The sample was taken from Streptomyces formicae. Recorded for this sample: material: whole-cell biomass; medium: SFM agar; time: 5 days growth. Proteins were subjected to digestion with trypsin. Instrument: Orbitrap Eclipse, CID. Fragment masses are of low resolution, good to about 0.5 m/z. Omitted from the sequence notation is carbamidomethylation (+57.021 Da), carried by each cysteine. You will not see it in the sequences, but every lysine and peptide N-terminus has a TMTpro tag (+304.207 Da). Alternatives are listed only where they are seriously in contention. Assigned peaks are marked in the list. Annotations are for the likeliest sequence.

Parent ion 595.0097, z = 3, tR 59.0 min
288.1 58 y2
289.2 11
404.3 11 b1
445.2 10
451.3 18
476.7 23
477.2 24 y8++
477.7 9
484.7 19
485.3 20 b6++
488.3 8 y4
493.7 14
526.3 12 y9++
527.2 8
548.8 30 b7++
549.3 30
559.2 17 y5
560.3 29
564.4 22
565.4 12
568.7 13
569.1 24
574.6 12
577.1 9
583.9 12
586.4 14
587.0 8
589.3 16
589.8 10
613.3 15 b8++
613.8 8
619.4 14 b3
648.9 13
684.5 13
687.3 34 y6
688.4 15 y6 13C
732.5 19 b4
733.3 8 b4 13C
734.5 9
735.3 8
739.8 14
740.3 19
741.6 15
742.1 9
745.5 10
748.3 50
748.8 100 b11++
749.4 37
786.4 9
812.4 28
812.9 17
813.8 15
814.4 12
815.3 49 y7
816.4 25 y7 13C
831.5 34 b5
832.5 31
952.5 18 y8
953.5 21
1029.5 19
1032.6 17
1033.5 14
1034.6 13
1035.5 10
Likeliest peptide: VQSIVHQQAAELR (99%)
Mods: only the fixed ones; Molecular formula: C71[13C]7H132N22[15N]2O23; Explained intensity: 41%; Bond coverage: 9 of 12; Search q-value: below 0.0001; Organism: Streptomyces formicae